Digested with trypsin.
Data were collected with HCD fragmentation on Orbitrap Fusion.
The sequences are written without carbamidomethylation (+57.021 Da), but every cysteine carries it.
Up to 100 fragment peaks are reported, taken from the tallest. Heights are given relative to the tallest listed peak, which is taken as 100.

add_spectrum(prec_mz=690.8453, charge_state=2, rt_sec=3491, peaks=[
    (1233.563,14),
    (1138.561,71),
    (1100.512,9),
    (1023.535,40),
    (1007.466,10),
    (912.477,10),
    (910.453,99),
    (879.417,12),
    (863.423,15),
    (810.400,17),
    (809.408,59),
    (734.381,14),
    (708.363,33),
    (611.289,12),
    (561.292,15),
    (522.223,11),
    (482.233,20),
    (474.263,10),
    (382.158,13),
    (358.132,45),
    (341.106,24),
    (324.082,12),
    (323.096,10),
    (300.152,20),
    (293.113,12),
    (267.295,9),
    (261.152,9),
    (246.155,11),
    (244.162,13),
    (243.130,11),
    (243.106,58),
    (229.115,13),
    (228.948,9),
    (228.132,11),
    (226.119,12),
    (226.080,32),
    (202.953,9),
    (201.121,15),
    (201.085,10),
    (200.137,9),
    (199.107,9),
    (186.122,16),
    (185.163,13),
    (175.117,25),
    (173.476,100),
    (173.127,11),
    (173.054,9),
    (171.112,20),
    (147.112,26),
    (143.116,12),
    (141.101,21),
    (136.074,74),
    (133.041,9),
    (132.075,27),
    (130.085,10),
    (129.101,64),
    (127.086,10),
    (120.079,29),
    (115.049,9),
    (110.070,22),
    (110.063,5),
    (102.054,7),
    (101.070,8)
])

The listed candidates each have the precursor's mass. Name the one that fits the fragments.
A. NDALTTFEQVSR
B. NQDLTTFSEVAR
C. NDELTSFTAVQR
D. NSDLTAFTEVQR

Candidate B. How many b and y ions match? 1 for A, 11 for B, 1 for C and 1 for D.

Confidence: 90%
Fragment annotation: y8+ at 910.453 | y10+ at 1138.561 | y7+ at 809.408 | b2+ at 243.106 | b3+ at 358.132 | y9+ at 1023.535 | y6+ at 708.363 | b2-NH3+ at 226.080 | imm(F) at 120.079 | y1+ at 175.117 | b3-NH3+ at 341.106 | int(VA) at 171.112 | int(EVA) at 300.152 | y5+ at 561.292 | int(DL-CO) at 201.121 | int(DL) at 229.115 | int(VA-CO) at 143.116 | y2+ at 246.155 | y4+ at 474.263 | imm(Q) at 101.070 | imm(E) at 102.054